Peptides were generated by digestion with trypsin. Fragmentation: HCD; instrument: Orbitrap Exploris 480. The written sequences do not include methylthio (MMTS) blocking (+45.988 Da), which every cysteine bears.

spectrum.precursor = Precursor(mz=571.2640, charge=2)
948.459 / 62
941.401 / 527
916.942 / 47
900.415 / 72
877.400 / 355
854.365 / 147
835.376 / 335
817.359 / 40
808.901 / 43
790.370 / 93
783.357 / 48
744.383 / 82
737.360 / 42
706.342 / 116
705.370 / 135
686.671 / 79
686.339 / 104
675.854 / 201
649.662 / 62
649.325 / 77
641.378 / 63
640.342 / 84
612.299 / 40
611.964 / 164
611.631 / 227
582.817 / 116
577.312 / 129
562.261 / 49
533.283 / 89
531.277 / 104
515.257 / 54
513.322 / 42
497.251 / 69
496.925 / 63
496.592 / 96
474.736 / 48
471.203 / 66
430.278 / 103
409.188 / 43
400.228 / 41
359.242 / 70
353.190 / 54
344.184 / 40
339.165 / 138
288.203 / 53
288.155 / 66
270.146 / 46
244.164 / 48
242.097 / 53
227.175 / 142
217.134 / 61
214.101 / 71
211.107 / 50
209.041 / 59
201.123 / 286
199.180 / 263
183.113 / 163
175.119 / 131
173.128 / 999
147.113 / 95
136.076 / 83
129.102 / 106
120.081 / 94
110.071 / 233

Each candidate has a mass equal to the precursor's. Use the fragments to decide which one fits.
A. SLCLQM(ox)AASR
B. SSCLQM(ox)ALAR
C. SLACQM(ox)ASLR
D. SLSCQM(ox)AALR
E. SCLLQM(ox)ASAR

D.

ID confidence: 99%
Explained peaks: 173.128 is a2; 941.401 is y8; 877.400 is y8-CH4SO; 201.123 is b2; 183.113 is b2-H2O; 854.365 is y7; 705.370 is y6; 175.119 is y1; 577.312 is y5; 430.278 is y4; 790.370 is y7-CH4SO; 359.242 is y3; 288.155 is b3; 471.203 is y8^2; 353.190 is y6^2; 288.203 is y2; 562.261 is precursor-H2O^2; 270.146 is b3-H2O